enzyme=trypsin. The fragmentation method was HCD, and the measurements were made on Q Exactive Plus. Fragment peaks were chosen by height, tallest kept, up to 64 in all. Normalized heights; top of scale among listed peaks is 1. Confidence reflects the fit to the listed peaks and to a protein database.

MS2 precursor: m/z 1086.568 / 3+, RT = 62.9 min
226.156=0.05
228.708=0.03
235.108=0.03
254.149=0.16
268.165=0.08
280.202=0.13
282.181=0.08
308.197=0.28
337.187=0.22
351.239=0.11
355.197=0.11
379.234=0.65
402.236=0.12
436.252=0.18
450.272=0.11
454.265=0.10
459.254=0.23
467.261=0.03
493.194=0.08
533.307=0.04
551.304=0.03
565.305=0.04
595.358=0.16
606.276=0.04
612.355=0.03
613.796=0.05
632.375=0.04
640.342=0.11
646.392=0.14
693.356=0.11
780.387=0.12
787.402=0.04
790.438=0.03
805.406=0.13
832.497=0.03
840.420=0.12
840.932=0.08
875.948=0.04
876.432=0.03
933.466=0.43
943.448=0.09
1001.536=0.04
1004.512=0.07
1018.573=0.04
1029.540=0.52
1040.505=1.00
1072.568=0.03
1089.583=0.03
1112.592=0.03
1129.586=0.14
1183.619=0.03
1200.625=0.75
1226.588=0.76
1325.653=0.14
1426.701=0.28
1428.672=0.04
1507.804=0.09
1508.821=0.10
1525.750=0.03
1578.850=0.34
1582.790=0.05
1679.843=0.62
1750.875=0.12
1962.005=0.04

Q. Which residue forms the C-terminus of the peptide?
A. K, lysine.

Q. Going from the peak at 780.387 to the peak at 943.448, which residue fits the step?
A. A gap of 163.061 fits tyrosine (Y), residue mass 163.063.

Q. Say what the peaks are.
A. y4 402.236, y5 +G 459.254, y7 +SF 693.356, y8 +S 780.387, y9 +Y 943.448, y10 +P 1040.505, y11 +W 1226.588, y11^2 613.796, y12 +V 1325.653, y13 +T 1426.701, y14 +V 1525.750, y15 +G 1582.790, y16 +P 1679.843, y16^2 840.420, y17 +A 1750.875, y17^2 875.948, y20^2 +PPI 1029.540, b2 +AY 235.108, b4 +EE 493.194, b5 +L 606.276, b7 +KA 805.406, b8 +Q 933.466, b10 +PV 1129.586, b10^2 565.305, b11 +A 1200.625, b14 +PPI 1507.804, b15 +A 1578.850, b7-H2O 787.402, b12-H2O^2 640.342, int. PGV 254.149, int. PVA 268.165, int. PIA 282.181, int. PPI 308.197, int. PGVT 355.197, int. APPI 379.234, int. PIAPG 436.252, int. PGVTV 454.265, int. PPIAPG 533.307

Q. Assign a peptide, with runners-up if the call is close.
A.
  AYEELKAQPVAPPIAPGVTVWPYSSFGPTGK - 99%

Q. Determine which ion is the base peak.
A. m/z 1040.505 is identified as y10, representing the last 10 residues (PYSSFGPTGK), charge 1+.

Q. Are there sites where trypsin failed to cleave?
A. Missed sites: 1, after K6.

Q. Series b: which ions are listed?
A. b2, b4, b5, b7, b8, b10, b11, b14 and b15.